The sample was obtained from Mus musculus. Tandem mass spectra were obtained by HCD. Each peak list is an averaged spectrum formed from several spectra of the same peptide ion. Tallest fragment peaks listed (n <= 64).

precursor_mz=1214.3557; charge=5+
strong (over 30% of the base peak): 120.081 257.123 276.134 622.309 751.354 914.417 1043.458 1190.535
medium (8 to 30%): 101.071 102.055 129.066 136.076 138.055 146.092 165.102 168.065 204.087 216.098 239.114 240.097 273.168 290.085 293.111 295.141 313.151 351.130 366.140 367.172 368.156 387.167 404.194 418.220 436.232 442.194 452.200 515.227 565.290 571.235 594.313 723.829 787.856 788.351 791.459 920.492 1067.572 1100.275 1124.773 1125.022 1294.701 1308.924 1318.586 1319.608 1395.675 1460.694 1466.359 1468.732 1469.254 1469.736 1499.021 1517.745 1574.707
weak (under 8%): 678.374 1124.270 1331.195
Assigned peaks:
418.220  y3 +WGR
565.290  y4 +F
678.374  y5 +L
791.459  y6 +L
920.492  y7 +E
1067.572  y8 +F
1294.701  y10 +NI
1466.359  y36³⁺
273.168  b1 +[iTRAQ4plex]-Q
436.232  b2 +Y
622.309  b3 +W
751.354  b4 +E
914.417  b5 +Y
1043.458  b6 +E
1190.535  b7 +F
1318.586  b8 +Q
1574.707  b10 +QQ
594.313  a3
216.098  SQ internal
257.123  QQ internal
276.134  FQ internal
290.085  EC[Carbamidomethyl] internal
293.111  EY internal
295.141  QPS-H2O internal
313.151  QPS internal
404.194  FQQ internal
442.194  PSQE internal
571.235  PSQEE internal
101.071  imm(Q)
102.055  imm(E)
120.081  imm(F)
136.076  imm(Y)
1319.608  b8 isotope
Proposed sequence: [iTRAQ4plex]-QYWEYEFQQQPSQEEC[Carbamidomethyl]EGSSLSAVFEHFALLQRDS[Phospho]WENIFELLFWGR, doubtful; [iTRAQ4plex]-QYWEYEFQQQPSQEEC[Carbamidomethyl]EGSSLS[Phospho]AVFEHFALLQRDSWENIFELLFWGR, doubtful; [iTRAQ4plex]-QYWEYEFQQQPSQEEC[Carbamidomethyl]EGSS[Phospho]LSAVFEHFALLQRDSWENIFELLFWGR, doubtful; [iTRAQ4plex]-QYWEYEFQQQPSQEEC[Carbamidomethyl]EGS[Phospho]SLSAVFEHFALLQRDSWENIFELLFWGR, doubtful
The site of the modification is ambiguous.